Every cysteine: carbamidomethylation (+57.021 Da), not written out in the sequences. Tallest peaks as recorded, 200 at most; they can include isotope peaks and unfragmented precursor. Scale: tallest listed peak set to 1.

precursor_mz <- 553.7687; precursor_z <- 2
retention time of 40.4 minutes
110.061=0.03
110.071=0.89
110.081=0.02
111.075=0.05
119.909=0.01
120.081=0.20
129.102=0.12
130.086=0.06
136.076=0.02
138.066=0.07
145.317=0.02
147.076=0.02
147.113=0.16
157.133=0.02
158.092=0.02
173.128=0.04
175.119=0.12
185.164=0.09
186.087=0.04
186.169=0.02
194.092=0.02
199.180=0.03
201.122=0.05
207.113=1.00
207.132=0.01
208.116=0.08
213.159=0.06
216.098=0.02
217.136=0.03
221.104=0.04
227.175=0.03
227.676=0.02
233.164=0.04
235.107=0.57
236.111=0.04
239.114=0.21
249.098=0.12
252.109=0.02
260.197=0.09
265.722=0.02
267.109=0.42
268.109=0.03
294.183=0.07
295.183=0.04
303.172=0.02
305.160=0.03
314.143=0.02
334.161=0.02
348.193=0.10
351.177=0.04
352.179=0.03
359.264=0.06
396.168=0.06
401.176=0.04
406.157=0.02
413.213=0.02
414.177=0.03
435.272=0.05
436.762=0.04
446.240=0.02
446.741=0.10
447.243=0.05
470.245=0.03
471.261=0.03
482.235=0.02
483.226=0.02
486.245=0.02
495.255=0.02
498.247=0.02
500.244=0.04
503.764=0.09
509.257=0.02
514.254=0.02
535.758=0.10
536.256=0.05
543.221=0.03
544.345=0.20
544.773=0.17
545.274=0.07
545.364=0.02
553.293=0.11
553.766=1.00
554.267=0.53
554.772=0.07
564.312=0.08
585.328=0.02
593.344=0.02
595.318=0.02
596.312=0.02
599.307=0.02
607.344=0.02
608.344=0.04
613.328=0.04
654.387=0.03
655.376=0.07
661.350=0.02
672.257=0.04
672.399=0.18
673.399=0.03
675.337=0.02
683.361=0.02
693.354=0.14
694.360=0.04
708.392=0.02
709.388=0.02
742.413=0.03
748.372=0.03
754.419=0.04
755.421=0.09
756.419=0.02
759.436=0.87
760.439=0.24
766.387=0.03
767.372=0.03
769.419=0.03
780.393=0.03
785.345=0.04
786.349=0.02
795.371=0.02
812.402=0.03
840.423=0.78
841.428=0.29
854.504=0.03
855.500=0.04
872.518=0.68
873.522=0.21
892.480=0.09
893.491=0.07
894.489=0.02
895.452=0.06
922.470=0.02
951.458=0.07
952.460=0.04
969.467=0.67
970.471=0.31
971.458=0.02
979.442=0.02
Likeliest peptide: HEFEELFR (prob. 99%)
Monoisotopic mass: 1105.5193 Da; Precursor error: +3.2 ppm; Intensity explained: 44%; Bonds covered: 7 of 7; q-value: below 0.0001; Source protein: Ubiquitin-like modifier-activating enzyme 7 (UBA7, P41226); Protein positions: 617-624; Species: Homo sapiens; Measured neutral mass: 1105.523 Da
Assignments: 175.119 [y1], 435.272 [y3], 564.312 [y4], 693.354 [y5], 840.423 [y6], 969.467 [y7], 267.109 [b2], 414.177 [b3], 543.221 [b4], 672.257 [b5], 785.345 [b6], 158.092 [y1-NH3], 305.160 [y2-NH3], 951.458 [y7-H2O], 249.098 [b2-H2O], 396.168 [b3-H2O], 239.114 [a2], 553.766 [prec^2], 406.157 [int. EFE], 110.071 [immonium H], 120.081 [immonium F], 111.075 [immonium H 13C], 554.267 [prec^2 13C], 554.772 [prec^2 13C2], 694.360 [y5 13C], 786.349 [b6 13C], 841.428 [y6 13C], 952.460 [y7-H2O 13C], 970.471 [y7 13C]
Probable second peptide in the scan: SFLSQGQVLK, charge 2, m/z 553.81; its peaks: 147.113 [y1], 235.107 [b2], 260.197 [y2], 348.193 [b3], 359.264 [y3], 544.345 [y5], 672.399 [y6], 759.436 [y7], 872.518 [y8]

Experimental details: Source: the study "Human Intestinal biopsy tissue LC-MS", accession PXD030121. Species of origin: Homo sapiens. The sample: material: colon biopsy tissue; clinical group: severe ulcerative colitis; treatment: none (no infliximab history). Proteolysis was carried out with trypsin. The spectra come from Orbitrap Exploris 480, and fragmentation was by HCD.